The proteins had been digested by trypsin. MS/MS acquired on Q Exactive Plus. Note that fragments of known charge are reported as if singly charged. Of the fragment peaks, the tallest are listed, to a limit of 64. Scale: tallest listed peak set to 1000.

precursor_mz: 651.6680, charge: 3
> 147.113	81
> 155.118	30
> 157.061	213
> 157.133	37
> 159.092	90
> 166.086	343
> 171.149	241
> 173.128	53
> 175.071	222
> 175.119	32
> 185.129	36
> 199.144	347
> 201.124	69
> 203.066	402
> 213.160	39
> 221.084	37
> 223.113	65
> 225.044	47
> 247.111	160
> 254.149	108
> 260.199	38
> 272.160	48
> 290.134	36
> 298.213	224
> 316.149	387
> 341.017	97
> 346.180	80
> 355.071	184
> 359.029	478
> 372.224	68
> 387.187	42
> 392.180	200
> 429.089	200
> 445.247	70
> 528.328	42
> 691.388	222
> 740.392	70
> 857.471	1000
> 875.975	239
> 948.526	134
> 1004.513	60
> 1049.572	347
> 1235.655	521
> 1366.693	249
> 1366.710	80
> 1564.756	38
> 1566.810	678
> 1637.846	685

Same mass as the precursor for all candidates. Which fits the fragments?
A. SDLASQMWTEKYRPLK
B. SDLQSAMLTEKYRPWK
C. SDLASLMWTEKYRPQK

Answer: C
Matched ions (b and y): 9 for A, 5 for B and 15 for C.

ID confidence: very high, 99%
Marked peaks: 147.113 is y1, 157.133 is int. LA-CO, 159.092 is imm W, 173.128 is int. SL-CO, 175.071 is a2, 185.129 is int. LA, 201.124 is int. SL, 203.066 is b2, 254.149 is int. LAS-H2O, 272.160 is int. LAS, 316.149 is b3, 372.224 is y3, 387.187 is b4, 528.328 is y4, 691.388 is y5, 740.392 is y11++, 875.975 is y14++, 948.526 is y7, 1049.572 is y8, 1235.655 is y9, 1366.693 is y10, 1564.756 is b13-NH3, 1566.810 is y12, 1637.846 is y13